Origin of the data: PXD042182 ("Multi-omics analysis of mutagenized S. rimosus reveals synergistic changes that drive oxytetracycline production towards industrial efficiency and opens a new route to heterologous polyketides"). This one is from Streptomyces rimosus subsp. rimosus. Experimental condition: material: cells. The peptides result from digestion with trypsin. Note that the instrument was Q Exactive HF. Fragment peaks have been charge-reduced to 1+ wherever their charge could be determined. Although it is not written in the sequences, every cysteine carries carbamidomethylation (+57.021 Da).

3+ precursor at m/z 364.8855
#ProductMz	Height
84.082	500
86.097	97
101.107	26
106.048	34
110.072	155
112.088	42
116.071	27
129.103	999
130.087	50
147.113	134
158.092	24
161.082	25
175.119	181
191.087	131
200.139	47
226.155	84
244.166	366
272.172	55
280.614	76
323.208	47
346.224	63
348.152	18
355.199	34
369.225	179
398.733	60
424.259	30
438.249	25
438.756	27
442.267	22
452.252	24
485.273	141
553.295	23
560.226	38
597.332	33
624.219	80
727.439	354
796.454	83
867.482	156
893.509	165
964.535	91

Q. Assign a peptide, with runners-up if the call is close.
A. AKPPKEPTPK
How sure: secure
Runners-up: none

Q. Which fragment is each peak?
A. Imm-K-NH3 at 84.08 | Imm-K at 101.11 | y1-H2O at 129.10 | y1-NH3 at 130.09 | y1 at 147.11 | b2 at 200.14 | y2-H2O at 226.16 | y2 at 244.17 | internal-KPP at 323.21 | internal-PKE at 355.20 | y7²⁺ at 398.73 | y4-H2O at 424.26 | y8-H2O²⁺ at 438.25 | y4 at 442.27 | internal-PPKE at 452.25 | y5-H2O at 553.30 | y7 at 796.45 | y8 at 893.51

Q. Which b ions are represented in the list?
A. b2.

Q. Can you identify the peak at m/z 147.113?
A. The ion at m/z 147.113 is y1, corresponding to the last residue (K), charge 1+.

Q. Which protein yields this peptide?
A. V8-like Glu-specific endopeptidase (SRIMR7_10225, A0ABY3YWU0), residues 107 to 116.

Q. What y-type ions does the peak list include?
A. y1, y2, y4, y7 and y8.